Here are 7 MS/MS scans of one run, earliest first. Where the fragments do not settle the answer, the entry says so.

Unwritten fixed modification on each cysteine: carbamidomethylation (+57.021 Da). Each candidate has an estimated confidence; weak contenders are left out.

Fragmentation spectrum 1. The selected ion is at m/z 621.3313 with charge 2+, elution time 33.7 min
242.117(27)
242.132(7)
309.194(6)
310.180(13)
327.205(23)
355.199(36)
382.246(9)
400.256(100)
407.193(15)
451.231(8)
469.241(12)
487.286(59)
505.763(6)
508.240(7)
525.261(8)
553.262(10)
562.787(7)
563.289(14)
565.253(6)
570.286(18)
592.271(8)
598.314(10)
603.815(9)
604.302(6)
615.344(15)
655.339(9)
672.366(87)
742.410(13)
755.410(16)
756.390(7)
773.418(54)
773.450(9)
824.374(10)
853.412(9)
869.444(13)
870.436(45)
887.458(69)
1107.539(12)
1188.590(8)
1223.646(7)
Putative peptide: (+27.99)-VNLNTGQSPGVK
Conf.: 0.90
Competing matches: none
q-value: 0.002
Peak annotations: 400.256 [y4], 672.366 [y7], 887.458 [y9], 487.286 [y5], 773.418 [y8], 870.436 [y9-17], 355.199 [b3], 242.117 [b2], 327.205 [a3], 570.286 [b5], 755.410 [y8-18], 615.344 [y6], 869.444 [y9-18], 469.241 [b4], 598.314 [y6-17], 553.262 [b5-17], 655.339 [y7-17], 382.246 [y4-18], 451.231 [b4-18], 756.390 [y8-17]

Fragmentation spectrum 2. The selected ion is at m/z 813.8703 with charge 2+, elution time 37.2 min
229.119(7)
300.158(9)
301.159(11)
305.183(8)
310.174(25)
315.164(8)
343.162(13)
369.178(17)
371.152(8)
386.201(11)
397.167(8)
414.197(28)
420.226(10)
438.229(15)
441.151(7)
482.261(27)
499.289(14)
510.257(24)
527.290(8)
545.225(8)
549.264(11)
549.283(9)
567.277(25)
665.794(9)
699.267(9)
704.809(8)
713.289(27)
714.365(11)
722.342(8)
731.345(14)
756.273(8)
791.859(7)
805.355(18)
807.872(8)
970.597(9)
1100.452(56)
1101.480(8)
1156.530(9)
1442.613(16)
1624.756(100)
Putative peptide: ALDNLD(-18.01)GTDYEQYK
Conf.: 0.30
Competing matches: ALDNLDGTD(-18.01)YEQYK (prob. 0.30); ALDNLDGT(-18.01)DYEQYK (prob. 0.20); something unlisted (prob. 0.20)
Peak annotations (best match): 1100.452 [y9], 414.197 [b4], 713.289 [y12-17^2], 567.277 [y4], 310.174 [y2], 510.257 [b5-17], 805.355 [precursor-17^2], 369.178 [int LD(-18.01)GT], 1442.613 [y12], 438.229 [y3], 499.289 [a5], 343.162 [int LDN], 549.264 [y4-18], 386.201 [a4], 420.226 [y3-18], 300.158 [b3], 527.290 [b5], 397.167 [b4-17], 229.119 [int LD]

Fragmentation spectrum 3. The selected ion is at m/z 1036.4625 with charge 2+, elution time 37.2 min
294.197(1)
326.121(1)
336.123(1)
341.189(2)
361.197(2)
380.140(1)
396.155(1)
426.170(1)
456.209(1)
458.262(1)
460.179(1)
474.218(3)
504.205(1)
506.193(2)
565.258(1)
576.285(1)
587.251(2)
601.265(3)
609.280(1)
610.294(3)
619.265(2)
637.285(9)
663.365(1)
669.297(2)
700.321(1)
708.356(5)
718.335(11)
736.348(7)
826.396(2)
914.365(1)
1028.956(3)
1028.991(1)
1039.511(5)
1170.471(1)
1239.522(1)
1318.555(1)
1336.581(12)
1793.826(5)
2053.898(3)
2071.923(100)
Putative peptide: unidentified

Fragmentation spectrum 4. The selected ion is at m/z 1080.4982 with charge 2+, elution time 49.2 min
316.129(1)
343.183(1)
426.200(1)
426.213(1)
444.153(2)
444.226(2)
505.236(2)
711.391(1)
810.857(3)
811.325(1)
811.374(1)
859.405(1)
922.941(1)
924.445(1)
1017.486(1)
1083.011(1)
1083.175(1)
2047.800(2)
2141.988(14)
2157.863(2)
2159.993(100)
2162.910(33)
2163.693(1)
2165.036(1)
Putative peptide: EWKPAVDLAAIDCAN(+0.98)ESNR
Conf.: 0.50
Competing matches: something unlisted (prob. 0.50)
Peak annotations: 2159.993 [precursor], 444.226 [b3], 505.236 [y4], 426.213 [b3-18], 711.391 [b6], 922.941 [y17^2], 316.129 [b2]

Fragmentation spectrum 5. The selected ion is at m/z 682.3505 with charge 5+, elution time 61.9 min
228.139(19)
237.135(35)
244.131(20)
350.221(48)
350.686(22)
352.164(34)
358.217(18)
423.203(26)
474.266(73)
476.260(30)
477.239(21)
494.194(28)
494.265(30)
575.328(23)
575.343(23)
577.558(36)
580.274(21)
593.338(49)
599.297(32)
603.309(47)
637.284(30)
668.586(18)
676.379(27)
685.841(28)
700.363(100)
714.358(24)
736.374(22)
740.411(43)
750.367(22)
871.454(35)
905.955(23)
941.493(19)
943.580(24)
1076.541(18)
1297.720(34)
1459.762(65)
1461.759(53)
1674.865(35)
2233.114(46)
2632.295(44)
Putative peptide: VHLGSVFMPHGLGHLLGIDVHDVGGYPEGVE(+14.02)R
Conf.: 0.35
Competing matches: something unlisted (prob. 0.65)
Peak annotations: 700.363 [y6], 474.266 [y4], 593.338 [b6], 350.221 [b3], 603.309 [y5], 740.411 [b7], 871.454 [b8], 237.135 [b2], 352.164 [int DVH], 494.265 [b5], 476.260 [b5-18], 714.358 [y13^2], 575.328 [b6-18], 350.686 [y6^2], 244.131 [int GSV], 1076.541 [y10]

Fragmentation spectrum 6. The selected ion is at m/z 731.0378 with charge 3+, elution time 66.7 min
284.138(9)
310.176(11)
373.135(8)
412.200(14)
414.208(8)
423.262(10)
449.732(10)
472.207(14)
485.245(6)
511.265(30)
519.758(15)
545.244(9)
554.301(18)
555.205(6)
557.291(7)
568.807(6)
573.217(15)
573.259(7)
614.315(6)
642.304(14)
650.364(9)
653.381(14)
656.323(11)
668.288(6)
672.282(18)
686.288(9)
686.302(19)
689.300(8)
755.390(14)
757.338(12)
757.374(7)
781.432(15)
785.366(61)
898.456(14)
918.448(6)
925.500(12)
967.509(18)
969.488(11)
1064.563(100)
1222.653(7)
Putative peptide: not identified

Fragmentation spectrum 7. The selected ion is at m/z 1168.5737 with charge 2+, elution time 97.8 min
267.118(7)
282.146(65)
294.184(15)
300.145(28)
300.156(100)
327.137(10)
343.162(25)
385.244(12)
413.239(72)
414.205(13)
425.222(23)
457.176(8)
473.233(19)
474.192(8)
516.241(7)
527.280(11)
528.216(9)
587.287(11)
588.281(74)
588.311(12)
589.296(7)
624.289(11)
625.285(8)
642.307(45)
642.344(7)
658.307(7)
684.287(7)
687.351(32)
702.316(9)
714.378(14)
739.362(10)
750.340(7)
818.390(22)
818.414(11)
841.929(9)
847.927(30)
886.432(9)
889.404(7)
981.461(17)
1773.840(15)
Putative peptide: (+27.99)-VTAINDPFIDLQYMVYMFK
Conf.: 0.90
Competing matches: none
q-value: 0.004
Peak annotations: 300.156 [b3], 588.281 [y4], 413.239 [b4], 282.146 [b3-18], 642.307 [b6], 687.351 [y5], 847.927 [y13^2], 343.162 [int IND], 425.222 [y3], 818.390 [y6], 981.461 [y7], 294.184 [y2], 714.378 [int PFIDLQ], 385.244 [a4], 624.289 [b6-18], 527.280 [b5], 739.362 [b7], 886.432 [b8], 625.285 [b6-17]

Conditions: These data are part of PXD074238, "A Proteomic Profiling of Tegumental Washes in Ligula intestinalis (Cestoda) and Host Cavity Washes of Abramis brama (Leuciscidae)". The study characterises the host–parasite interface between Ligula intestinalis plerocercoids and their fish host, the common bream. Proteomes of tegumental washes from the parasite surface and of body cavity washes from infected and uninfected bream were compared, with each sample run in duplicate. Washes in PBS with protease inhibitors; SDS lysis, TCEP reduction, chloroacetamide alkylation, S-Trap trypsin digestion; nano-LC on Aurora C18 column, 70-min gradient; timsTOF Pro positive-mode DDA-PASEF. Protease for the digest: trypsin. Spectra from timsTOF Pro.